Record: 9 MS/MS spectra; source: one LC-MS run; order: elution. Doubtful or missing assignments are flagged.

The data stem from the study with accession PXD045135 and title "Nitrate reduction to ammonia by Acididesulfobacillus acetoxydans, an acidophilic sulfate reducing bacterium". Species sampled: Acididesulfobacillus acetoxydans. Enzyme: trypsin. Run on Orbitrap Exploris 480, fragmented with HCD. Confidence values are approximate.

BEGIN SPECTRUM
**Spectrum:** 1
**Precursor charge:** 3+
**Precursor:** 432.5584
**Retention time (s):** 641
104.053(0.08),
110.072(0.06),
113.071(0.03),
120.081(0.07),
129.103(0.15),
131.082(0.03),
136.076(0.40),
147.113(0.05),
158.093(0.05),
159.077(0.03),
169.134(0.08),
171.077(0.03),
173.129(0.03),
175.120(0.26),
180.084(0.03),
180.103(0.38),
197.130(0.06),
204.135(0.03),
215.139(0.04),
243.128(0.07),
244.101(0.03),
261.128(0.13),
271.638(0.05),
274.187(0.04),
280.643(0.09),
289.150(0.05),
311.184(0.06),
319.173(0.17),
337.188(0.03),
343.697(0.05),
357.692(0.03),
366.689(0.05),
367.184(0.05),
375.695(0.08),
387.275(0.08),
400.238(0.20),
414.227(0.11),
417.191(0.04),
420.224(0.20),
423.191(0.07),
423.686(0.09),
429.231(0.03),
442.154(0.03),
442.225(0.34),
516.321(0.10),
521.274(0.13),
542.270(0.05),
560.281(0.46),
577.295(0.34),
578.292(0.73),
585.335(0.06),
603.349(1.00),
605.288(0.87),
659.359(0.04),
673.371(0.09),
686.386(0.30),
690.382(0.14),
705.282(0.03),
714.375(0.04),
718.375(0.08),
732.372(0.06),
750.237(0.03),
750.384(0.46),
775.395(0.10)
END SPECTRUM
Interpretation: RPGMYIGTTGSR, 99%
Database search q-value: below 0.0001
From protein: DNA gyrase subunit B (gyrB, A0A8S0WL58)
Species: Acididesulfobacillus acetoxydans
Observed mass: 1294.653 Da
Explained peaks: 175.120 [y1 +R] | 319.173 [y3 +GS] | 420.224 [y4 +T] | 521.274 [y5 +T] | 578.292 [y6 +G] | 311.184 [b3 +RPG] | 442.225 [b4 +M] | 605.288 [b5 +Y] | 718.375 [b6 +I] | 775.395 [b7 +G] | 158.093 [y1-NH3] | 560.281 [y6-H2O] | 280.643 [y6-H2O^2+] | 673.371 [y7-H2O] | 337.188 [y7-H2O^2+] | 414.227 [a4] | 577.295 [a5] | 690.382 [a6] | 131.082 [int GT-CO] | 159.077 [int GT] | 104.053 [M immonium] | 136.076 [Y immonium]

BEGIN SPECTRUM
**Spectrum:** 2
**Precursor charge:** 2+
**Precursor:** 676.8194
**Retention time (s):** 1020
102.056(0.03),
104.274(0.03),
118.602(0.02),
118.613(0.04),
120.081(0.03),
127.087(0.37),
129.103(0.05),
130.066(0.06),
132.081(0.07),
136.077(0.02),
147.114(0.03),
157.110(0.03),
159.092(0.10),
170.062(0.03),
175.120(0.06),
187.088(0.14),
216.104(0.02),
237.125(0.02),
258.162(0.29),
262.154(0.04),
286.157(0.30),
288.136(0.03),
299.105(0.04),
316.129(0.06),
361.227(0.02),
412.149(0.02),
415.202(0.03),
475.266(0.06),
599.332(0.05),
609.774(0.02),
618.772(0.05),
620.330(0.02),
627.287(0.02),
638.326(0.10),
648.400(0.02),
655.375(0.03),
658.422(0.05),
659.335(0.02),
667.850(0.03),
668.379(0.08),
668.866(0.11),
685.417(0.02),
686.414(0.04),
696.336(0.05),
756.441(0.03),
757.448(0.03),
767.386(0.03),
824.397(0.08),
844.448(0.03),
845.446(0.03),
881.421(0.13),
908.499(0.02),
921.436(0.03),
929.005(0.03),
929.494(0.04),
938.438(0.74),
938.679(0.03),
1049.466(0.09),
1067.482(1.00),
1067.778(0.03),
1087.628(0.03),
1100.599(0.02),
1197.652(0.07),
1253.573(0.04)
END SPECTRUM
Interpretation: VWEGGGEYNVSR, 99%
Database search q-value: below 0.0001
Observed mass: 1351.624 Da
Explained peaks: 175.120 [y1 +R] | 262.154 [y2 +S] | 361.227 [y3 +V] | 475.266 [y4 +N] | 638.326 [y5 +Y] | 824.397 [y7 +GE] | 881.421 [y8 +G] | 938.438 [y9 +G] | 1067.482 [y10 +E] | 1253.573 [y11 +W] | 627.287 [y11^2+] | 286.157 [b2 +VW] | 415.202 [b3 +E] | 157.110 [y1-H2O] | 1049.466 [y10-H2O] | 618.772 [y11-NH3^2+] | 258.162 [a2] | 102.056 [E immonium] | 136.077 [Y immonium] | 159.092 [W immonium]

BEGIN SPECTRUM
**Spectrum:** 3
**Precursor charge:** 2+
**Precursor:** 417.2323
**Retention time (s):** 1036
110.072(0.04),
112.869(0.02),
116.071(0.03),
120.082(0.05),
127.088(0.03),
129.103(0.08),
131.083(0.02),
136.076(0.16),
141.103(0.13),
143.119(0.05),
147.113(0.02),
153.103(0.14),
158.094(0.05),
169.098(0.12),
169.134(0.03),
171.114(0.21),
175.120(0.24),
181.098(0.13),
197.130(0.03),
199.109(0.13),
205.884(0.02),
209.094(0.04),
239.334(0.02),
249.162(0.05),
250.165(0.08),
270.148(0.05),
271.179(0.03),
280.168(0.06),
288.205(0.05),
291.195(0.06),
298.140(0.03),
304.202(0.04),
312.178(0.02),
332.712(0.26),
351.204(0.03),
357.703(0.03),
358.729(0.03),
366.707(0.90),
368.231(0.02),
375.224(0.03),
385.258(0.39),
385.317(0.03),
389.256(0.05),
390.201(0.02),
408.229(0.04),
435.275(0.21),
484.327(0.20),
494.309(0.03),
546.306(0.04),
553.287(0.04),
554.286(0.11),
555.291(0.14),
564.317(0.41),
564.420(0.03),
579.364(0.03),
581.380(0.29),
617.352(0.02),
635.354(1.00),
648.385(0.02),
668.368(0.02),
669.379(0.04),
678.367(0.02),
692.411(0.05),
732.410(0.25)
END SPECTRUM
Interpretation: TPAEFLR, 99%
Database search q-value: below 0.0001
Observed mass: 832.450 Da
Explained peaks: 175.120 [y1 +R] | 288.205 [y2 +L] | 435.275 [y3 +F] | 564.317 [y4 +E] | 635.354 [y5 +A] | 732.410 [y6 +P] | 366.707 [y6^2+] | 199.109 [b2 +TP] | 270.148 [b3 +A] | 158.094 [y1-NH3] | 271.179 [y2-NH3] | 546.306 [y4-H2O] | 357.703 [y6-H2O^2+] | 181.098 [b2-H2O] | 171.114 [a2] | 408.229 [prec-H2O^2+] | 141.103 [int PA-CO] | 169.098 [int PA] | 298.140 [int PAE] | 120.082 [F immonium]

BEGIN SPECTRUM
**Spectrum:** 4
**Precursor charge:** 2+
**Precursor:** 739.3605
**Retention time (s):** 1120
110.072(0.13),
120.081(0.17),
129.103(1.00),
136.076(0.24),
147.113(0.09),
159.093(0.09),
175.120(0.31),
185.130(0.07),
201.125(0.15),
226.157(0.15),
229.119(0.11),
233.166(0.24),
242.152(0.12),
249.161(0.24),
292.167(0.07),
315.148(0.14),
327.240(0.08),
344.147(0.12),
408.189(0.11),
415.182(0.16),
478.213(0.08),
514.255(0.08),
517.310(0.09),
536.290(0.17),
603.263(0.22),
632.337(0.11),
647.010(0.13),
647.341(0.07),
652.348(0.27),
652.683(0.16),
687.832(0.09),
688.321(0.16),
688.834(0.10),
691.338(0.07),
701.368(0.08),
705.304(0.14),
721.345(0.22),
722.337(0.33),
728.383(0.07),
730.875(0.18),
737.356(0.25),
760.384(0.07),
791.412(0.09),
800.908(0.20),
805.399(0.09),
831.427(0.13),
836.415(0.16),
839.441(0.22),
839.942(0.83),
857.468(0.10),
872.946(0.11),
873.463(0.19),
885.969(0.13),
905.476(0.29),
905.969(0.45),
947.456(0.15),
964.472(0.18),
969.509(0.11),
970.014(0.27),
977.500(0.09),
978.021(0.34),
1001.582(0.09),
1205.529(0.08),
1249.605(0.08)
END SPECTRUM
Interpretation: VEDAVQVGDM(ox)ISAK, 90%
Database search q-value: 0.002
From protein: 4-hydroxy-3-methylbut-2-enyl diphosphate reductase (ispH, A0A8S0WGN4)
Species: Acididesulfobacillus acetoxydans
Observed mass: 1476.706 Da
Explained peaks: 147.113 [y1 +K] | 737.356 [y7] | 836.415 [y8 +V] | 964.472 [y9 +Q] | 1249.605 [y12 +DAV] | 229.119 [b2 +VE] | 344.147 [b3 +D] | 415.182 [b4 +A] | 514.255 [b5 +V] | 129.103 [y1-H2O] | 947.456 [y9-NH3] | 201.125 [a2]

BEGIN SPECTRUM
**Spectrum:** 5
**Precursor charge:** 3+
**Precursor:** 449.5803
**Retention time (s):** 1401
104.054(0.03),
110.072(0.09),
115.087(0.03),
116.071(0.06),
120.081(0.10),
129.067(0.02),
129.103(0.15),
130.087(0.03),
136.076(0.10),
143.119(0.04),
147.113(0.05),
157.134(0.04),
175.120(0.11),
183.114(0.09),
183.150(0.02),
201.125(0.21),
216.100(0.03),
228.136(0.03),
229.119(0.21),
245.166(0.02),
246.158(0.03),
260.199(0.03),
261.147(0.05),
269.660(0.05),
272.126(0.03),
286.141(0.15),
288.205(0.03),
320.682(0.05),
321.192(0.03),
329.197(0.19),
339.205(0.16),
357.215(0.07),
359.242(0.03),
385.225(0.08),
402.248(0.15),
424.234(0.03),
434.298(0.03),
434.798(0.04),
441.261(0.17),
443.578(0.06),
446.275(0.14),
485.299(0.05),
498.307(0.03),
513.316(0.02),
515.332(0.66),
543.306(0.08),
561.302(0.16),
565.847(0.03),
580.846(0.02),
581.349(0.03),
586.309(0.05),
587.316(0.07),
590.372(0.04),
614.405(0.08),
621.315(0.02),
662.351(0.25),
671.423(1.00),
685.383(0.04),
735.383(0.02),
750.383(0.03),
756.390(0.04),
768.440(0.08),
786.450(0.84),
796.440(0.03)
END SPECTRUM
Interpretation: GIRNPFTDSLAR, 99%
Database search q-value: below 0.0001
From protein: Probable nitronate monooxygenase (DEACI_0866, A0A8S0Y437)
Species: Acididesulfobacillus acetoxydans
Observed mass: 1345.719 Da
Explained peaks: 175.120 [y1 +R] | 246.158 [y2 +A] | 359.242 [y3 +L] | 446.275 [y4 +S] | 561.302 [y5 +D] | 662.351 [y6 +T] | 441.261 [b4] | 269.660 [b5^2+ +P] | 685.383 [b6 +F] | 424.234 [b4-NH3] | 261.147 [b5-NH3^2+] | 143.119 [a2] | 443.578 [prec-H2O^3+] | 120.081 [F immonium]
Looks chimeric with: LDGVLNLR, 2+, precursor 450.27. Ions: 229.119 [b2] | 286.141 [b3] | 288.205 [y2] | 402.248 [y3] | 515.332 [y4] | 614.405 [y5] | 671.423 [y6] | 786.450 [y7]

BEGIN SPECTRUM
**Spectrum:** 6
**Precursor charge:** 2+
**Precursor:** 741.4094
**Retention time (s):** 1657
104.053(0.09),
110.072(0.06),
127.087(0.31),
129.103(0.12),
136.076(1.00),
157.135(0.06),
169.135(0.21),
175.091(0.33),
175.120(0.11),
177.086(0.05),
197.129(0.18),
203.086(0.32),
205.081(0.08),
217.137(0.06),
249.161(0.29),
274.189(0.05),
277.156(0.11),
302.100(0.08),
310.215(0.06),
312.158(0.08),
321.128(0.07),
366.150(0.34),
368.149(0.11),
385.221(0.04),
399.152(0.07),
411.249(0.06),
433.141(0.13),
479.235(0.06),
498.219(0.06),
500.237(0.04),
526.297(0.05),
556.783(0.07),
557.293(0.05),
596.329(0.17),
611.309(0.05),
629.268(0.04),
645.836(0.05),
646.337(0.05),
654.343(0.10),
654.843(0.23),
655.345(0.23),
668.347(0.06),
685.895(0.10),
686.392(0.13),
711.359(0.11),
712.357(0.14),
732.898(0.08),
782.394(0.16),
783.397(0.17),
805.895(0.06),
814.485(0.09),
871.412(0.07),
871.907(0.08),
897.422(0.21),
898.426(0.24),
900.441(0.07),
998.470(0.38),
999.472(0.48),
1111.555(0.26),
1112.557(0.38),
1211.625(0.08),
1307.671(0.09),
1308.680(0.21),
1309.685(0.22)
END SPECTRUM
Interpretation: EGMAKLLHSRSPR, 45%
Observed mass: 1480.804 Da
Explained peaks: 175.120 [y1 +R] | 1307.671 [b12] | 654.343 [b12^2+] | 645.836 [b12-NH3^2+] | 732.898 [prec-NH3^2+] | 104.053 [M immonium] | 110.072 [H immonium] | 646.337 [b12-NH3^2+ M+1]
Looks chimeric with: AMYIMGEDPVLTDADANHVR, 3+, precursor 740.02. Ions: 203.086 [b2] | 274.189 [y2] | 366.150 [b3] | 411.249 [y3] | 479.235 [b4] | 596.329 [y5] | 782.394 [y7] | 897.422 [y8] | 998.470 [y9] | 1111.555 [y10]

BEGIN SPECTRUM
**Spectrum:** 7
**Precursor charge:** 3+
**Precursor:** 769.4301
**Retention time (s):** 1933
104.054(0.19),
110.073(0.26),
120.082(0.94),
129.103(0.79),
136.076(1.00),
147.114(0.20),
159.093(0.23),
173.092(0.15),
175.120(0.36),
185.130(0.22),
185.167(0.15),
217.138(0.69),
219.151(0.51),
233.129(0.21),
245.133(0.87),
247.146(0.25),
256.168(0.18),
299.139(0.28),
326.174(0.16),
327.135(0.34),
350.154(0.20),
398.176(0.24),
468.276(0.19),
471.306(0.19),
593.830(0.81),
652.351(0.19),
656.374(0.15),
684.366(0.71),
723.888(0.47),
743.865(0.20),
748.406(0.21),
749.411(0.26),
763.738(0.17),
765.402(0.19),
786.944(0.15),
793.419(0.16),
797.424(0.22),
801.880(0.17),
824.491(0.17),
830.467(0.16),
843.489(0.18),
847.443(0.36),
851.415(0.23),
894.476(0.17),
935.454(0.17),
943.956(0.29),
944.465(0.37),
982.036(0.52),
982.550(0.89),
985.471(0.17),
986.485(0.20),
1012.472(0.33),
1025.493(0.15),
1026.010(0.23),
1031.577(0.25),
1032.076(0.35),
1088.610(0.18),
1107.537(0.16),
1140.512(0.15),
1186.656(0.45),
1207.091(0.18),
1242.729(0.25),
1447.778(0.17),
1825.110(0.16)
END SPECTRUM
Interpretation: MLVYDIISEPIKIHHLAEGK, 60%
Observed mass: 2305.268 Da
Explained peaks: 147.114 [y1 +K] | 1242.729 [y11] | 982.036 [y17^2+] | 1031.577 [y18^2+ +V] | 245.133 [b2 +ML] | 129.103 [y1-H2O] | 830.467 [b7-H2O] | 749.411 [b13-H2O^2+] | 217.138 [a2] | 763.738 [prec-NH3^3+] | 104.054 [M immonium] | 110.073 [H immonium] | 136.076 [Y immonium] | 1032.076 [y18^2+ M+1]

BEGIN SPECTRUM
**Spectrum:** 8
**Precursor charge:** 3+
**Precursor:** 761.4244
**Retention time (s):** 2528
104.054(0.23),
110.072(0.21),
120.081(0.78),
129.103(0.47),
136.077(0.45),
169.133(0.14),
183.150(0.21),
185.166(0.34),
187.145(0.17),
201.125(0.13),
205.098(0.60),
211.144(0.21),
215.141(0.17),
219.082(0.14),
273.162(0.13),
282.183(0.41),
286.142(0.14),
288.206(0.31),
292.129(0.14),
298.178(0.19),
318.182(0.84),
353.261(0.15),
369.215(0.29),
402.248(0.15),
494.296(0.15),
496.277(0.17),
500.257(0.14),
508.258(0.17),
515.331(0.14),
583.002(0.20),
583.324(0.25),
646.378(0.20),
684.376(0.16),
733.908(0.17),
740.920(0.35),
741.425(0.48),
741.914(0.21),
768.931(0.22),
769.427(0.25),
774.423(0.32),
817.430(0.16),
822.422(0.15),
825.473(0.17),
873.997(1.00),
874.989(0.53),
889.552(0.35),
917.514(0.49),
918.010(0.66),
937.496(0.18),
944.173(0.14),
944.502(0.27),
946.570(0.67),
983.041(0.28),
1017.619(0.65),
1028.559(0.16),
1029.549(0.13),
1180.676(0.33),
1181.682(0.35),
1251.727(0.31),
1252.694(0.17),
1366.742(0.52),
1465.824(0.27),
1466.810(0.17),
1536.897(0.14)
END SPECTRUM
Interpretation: FGLMSPLAVDAYAGPGLKSFLK, 90%
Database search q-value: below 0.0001
From protein: Carbon monoxide dehydrogenase (DEACI_1305, A0A8S0WZ83)
Species: Acididesulfobacillus acetoxydans
Observed mass: 2281.251 Da
Explained peaks: 494.296 [y4] | 889.552 [y8] | 946.570 [y9 +G] | 1017.619 [y10 +A] | 1180.676 [y11 +Y] | 1251.727 [y12 +A] | 1366.742 [y13 +D] | 1465.824 [y14 +V] | 768.931 [y15^2+ +A] | 825.473 [y16^2+ +L] | 873.997 [y17^2+ +P] | 917.514 [y18^2+ +S] | 983.041 [y19^2+ +M] | 205.098 [b2 +FG] | 318.182 [b3 +L] | 817.430 [b8] | 129.103 [y1-H2O] | 183.150 [int PL-CO] | 211.144 [int PL] | 219.082 [int MS] | 282.183 [int PLA] | 286.142 [int AVD] | 292.129 [int YAG] | 298.178 [int SPL] | 369.215 [int SPLA] | 496.277 [int PLAVD] | 104.054 [M immonium] | 120.081 [F immonium] | 136.077 [Y immonium] | 769.427 [y15^2+ M+1] | 918.010 [y18^2+ M+1] | 1181.682 [y11 M+1]

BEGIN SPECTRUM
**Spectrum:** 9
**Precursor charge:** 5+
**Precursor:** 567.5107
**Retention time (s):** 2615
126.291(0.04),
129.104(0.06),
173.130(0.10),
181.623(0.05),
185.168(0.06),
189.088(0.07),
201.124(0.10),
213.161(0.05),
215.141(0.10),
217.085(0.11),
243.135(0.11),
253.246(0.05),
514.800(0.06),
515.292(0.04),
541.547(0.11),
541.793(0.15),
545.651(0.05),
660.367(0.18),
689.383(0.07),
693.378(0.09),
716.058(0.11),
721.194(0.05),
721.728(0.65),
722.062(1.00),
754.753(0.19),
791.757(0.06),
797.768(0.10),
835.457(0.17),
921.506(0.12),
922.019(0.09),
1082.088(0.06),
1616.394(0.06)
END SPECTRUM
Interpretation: LSELEVPSHETVKNLENRVEELIR, 90%
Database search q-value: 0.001
From protein: Polyhydroxyalkanoate synthesis regulator (DEACI_0844, A0A8S0WEJ7)
Species: Acididesulfobacillus acetoxydans
Observed mass: 2832.517 Da
Explained peaks: 514.800 [y8^2+] | 921.506 [y15^2+] | 660.367 [y16^3+ +H] | 689.383 [y17^3+ +S] | 1082.088 [y18^2+ +P] | 721.728 [y18^3+] | 754.753 [y19^3+ +V] | 797.768 [y20^3+ +E] | 835.457 [y21^3+ +L] | 201.124 [b2 +LS] | 173.130 [a2] | 189.088 [int SE-CO] | 215.141 [int EL-CO] | 217.085 [int SE] | 243.135 [int EL] | 722.062 [y18^3+ M+1]